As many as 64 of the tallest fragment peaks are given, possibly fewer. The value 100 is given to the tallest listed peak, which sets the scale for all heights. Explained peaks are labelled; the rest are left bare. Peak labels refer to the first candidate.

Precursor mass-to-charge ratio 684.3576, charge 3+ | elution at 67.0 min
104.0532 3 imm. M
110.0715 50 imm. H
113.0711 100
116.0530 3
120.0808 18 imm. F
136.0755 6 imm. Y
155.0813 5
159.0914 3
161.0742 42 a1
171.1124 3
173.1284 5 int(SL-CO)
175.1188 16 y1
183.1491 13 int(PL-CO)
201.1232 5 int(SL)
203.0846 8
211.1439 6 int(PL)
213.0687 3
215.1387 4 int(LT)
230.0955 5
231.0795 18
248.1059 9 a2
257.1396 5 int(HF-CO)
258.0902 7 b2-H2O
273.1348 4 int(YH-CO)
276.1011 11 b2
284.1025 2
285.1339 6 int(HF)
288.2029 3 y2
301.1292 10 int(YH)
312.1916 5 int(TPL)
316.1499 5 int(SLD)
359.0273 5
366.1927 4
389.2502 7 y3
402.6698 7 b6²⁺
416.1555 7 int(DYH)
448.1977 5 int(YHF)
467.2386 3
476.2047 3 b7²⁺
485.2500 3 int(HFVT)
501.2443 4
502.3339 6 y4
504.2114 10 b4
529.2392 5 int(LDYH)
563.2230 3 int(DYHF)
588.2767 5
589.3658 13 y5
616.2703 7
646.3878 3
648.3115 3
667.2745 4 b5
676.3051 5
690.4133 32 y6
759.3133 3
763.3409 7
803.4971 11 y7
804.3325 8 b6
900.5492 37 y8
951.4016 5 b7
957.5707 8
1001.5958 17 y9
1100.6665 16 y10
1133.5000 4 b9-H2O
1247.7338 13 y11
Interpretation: (+57.02)-MSLDYHFVTPLTSLTIR
ID confidence: medium

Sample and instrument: The sample derives from Mus musculus. Experimental condition: strain: CD1; material: plasma; extract: heparin-bound fraction; health: normal pancreas. Enzyme used for proteolysis: trypsin. The data come from Q Exactive.